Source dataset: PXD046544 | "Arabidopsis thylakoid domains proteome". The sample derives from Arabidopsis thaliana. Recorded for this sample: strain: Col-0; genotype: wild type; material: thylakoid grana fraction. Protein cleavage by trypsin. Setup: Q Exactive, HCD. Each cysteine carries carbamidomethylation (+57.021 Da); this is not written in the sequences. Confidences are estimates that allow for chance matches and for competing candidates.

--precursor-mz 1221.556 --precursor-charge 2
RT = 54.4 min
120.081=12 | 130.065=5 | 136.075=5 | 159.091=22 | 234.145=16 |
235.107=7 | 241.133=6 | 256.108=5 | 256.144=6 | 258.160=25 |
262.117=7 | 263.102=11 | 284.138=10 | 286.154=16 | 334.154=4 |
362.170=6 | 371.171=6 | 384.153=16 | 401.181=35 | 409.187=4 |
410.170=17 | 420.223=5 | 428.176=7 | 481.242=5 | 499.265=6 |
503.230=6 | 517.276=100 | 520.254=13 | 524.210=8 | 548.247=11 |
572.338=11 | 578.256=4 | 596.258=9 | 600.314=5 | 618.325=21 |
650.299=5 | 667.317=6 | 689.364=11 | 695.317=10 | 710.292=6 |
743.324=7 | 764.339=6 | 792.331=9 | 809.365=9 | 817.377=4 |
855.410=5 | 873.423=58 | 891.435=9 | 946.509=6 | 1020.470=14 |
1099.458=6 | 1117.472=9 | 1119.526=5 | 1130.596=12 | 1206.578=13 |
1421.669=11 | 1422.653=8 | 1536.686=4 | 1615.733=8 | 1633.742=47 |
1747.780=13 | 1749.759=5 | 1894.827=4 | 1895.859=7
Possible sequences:
1. WVDFFNPDSQSVEW[+15.9949]ATPWSK | 90%
Formula: C115H152N26O34
Explained intensity: 78%
Backbone bonds with an ion: 15 of 19
Measured neutral mass: 2441.097 Da
Annotated peaks: imm(F) = 120.081 | imm(W) = 159.091 | y2 = 234.145 | DF-CO internal = 235.107 | PW-CO internal = 256.144 | a2 = 258.160 | FN internal = 262.117 | DF internal = 263.102 | PW internal = 284.138 | b2 = 286.154 | VDF internal = 362.170 | PWS internal = 371.171 | b3 = 401.181 | FFN internal = 409.187 | DFF internal = 410.170 | y3 = 420.223 | PDSQ internal = 428.176 | y4-H2O = 499.265 | y4 = 517.276 | a4 = 520.254 | DFFN internal = 524.210 | b4 = 548.247 | y5-H2O = 600.314 | y5 = 618.325 | y6 = 689.364 | b5 = 695.317 | b6-NH3 = 792.331 | b6 = 809.365 | y14^2 = 817.377 | y7-H2O = 873.423 | y7 = 891.435 | y8 = 1020.470 | y10 = 1206.578 | y12 = 1421.669 | y13 = 1536.686 | y14-H2O = 1615.733 | y14 = 1633.742 | y15 = 1747.780 | y16 = 1894.827